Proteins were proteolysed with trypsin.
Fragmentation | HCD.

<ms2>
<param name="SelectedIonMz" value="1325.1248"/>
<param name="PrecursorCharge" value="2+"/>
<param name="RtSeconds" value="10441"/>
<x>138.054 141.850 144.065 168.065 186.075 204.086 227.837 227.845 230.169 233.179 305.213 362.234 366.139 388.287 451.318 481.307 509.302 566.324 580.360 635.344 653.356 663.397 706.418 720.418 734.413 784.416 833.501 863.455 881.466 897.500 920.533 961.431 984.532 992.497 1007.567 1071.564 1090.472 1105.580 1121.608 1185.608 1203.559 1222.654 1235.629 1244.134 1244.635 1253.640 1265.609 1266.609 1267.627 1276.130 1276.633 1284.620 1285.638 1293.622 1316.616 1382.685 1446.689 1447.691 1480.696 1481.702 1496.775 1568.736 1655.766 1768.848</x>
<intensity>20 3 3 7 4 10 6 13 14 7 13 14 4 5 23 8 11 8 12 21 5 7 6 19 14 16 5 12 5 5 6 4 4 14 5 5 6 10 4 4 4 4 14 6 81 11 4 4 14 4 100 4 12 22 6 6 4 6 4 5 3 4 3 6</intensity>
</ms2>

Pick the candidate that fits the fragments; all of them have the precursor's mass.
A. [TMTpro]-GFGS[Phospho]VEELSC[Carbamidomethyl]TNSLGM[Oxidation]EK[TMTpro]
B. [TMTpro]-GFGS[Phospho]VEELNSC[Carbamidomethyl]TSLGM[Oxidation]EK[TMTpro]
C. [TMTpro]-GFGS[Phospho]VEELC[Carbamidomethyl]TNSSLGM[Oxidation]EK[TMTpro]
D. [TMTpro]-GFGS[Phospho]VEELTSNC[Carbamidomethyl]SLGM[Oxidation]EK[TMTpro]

C - [TMTpro]-GFGS[Phospho]VEELC[Carbamidomethyl]TNSSLGM[Oxidation]EK[TMTpro].

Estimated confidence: 0.99
Marked peaks: {"451.318": "y(1)", "580.360": "y(2)", "784.416": "y(4)", "897.500": "y(5)", "984.532": "y(6)", "1071.564": "y(7)", "1185.608": "y(8)", "1446.689": "y(10)", "362.234": "b(1)", "509.302": "b(2)", "566.324": "b(3)", "961.431": "b(6)", "1090.472": "b(7)", "1203.559": "b(8)", "663.397": "y(3)-CH4SO", "720.418": "y(4)-CH4SO", "833.501": "y(5)-CH4SO", "920.533": "y(6)-CH4SO", "1007.567": "y(7)-CH4SO", "1121.608": "y(8)-CH4SO", "1222.654": "y(9)-CH4SO", "1382.685": "y(10)-CH4SO", "635.344": "b(4)-H3PO4", "734.413": "b(5)-H3PO4", "863.455": "b(6)-H3PO4", "992.497": "b(7)-H3PO4", "1105.580": "b(8)-H3PO4", "1265.609": "b(9)-H3PO4", "1480.696": "b(11)-H3PO4", "481.307": "a(2)", "1276.130": "prec-H3PO4^2+", "1316.616": "prec-NH3^2+", "305.213": "intact tag", "1266.609": "b(9)-H3PO4 iso1", "1447.691": "y(10) iso1", "1481.702": "b(11)-H3PO4 iso1"}